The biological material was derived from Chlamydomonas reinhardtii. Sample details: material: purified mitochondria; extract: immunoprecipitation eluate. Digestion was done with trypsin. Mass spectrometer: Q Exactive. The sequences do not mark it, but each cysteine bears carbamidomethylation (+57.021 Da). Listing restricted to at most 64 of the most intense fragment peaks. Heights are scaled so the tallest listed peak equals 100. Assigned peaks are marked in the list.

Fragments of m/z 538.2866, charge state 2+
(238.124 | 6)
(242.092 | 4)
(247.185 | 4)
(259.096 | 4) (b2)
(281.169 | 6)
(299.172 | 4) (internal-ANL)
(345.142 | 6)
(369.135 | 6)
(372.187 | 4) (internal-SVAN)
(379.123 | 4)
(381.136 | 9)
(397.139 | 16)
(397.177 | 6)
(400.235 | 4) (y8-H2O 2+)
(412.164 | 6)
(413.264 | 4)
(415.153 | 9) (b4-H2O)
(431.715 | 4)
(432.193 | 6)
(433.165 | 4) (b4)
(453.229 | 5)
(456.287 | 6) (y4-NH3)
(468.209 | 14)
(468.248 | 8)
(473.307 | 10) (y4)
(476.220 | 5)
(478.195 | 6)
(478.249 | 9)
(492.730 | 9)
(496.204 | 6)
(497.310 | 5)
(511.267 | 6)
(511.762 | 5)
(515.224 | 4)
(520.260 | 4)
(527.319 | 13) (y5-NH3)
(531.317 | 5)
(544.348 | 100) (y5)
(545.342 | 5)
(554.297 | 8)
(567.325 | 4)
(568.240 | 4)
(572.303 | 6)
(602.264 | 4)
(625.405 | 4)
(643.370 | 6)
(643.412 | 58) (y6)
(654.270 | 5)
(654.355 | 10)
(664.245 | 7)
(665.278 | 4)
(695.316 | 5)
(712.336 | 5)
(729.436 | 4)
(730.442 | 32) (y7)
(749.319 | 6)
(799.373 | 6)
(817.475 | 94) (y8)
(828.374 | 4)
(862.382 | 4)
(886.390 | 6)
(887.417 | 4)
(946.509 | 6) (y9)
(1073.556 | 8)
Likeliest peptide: EESSVANLVK
Certainty: confident, 99%
Explained intensity: 54%
Bond coverage: 6 of 9
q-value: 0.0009
Protein: Uncharacterized protein (CHLRE_02g079800v5, A0A2K3E0I6)
Protein positions: 27-36
Species: Chlamydomonas reinhardtii
Observed mass: 1074.559 Da